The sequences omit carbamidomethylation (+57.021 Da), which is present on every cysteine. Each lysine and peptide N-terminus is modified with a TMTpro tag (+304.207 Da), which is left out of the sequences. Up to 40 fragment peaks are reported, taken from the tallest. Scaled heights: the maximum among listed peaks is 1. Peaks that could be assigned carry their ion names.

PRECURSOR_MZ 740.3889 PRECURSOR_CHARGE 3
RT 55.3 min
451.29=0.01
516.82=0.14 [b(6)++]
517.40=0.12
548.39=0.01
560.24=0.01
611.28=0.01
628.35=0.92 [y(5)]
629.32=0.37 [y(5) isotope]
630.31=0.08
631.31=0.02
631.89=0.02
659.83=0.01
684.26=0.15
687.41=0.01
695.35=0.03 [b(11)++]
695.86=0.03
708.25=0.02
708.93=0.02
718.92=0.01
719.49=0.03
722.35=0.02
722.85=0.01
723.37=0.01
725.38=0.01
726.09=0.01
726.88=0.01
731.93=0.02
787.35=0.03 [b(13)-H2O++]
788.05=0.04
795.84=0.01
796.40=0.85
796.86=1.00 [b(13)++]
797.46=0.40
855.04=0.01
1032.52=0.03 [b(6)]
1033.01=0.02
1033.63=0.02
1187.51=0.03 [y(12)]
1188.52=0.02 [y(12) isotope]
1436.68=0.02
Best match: LRPFVDGTAGASDPPCVR
Chance of being right: 90%
Next best: none close
Mods: only the fixed ones | Elemental formula: C90[13C]7H156N26[15N]2O29S | Precursor error: -1.8 ppm | Matched intensity: 55% | Bonds covered: 3 of 17 | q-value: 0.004 | Organism: Homo sapiens | Order not shown by the fragments: L1-D6, G7-A11, S12-D13, P14-R18

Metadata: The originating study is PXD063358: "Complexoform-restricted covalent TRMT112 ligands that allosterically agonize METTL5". Sample from Homo sapiens. The protease here was trypsin. For these spectra the fragmentation method was CID. Fragment m/z values are accurate only to about 0.5.